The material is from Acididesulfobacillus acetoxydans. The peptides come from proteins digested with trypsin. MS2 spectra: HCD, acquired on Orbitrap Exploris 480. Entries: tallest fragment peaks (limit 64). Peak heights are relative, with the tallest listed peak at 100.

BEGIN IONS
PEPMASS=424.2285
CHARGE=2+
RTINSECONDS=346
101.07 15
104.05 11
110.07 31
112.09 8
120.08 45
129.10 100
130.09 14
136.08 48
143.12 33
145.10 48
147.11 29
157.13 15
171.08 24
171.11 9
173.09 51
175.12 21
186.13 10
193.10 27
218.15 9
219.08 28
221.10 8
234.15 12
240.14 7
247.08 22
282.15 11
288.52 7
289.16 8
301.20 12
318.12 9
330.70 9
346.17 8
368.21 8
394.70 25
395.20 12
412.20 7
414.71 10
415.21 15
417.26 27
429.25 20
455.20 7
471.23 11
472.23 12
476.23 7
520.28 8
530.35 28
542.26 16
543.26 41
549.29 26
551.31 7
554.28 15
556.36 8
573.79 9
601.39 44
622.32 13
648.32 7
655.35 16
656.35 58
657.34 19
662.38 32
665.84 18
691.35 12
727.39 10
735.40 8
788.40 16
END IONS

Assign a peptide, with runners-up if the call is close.
DMAIKNR
How sure: almost certain
Competing matches: n/a

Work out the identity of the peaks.
104.05,imm(M)
112.09,imm(R-NH3)
175.12,y1+
219.08,a2+
247.08,b2+
289.16,y2+
301.20,y5++
318.12,b3+
417.26,y3+
530.35,y4+
601.39,y5+

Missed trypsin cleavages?
After K5; 1 in total.